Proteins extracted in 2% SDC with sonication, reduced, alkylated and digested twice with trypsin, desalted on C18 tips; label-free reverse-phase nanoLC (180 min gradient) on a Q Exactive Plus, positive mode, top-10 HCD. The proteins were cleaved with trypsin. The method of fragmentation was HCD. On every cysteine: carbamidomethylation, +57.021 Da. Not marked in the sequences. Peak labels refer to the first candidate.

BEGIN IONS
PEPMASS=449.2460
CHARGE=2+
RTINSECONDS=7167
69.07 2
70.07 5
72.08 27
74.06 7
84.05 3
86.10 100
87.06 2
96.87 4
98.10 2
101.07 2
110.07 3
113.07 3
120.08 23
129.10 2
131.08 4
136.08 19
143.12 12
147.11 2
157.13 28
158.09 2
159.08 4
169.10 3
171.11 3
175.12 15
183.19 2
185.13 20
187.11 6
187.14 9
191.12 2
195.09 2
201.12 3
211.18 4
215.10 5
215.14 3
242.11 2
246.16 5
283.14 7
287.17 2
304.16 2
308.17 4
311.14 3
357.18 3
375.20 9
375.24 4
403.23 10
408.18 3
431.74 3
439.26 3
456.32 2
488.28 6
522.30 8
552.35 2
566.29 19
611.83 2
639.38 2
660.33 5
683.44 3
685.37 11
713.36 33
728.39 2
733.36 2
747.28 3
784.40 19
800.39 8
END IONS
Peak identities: 175.12: y1; 304.16: y2; 403.23: y3; 566.29: y4; 713.36: y5; 357.18: y5^2+; 784.40: y6; 185.13: b2; 158.09: y1-17; 157.13: a2; 283.14: internal FY-28; 311.14: internal FY; 72.08: imm. V; 84.05: imm. E-18; 86.10: imm. L/I; 120.08: imm. F; 136.08: imm. Y
Sequence: IAFYVER
Probability: 99%
Lower-ranked matches: none
Molecular formula: C43H64N10O11; Precursor mass error: +2.1 ppm; Neutral mass: 896.477 Da; Order not shown by the fragments: none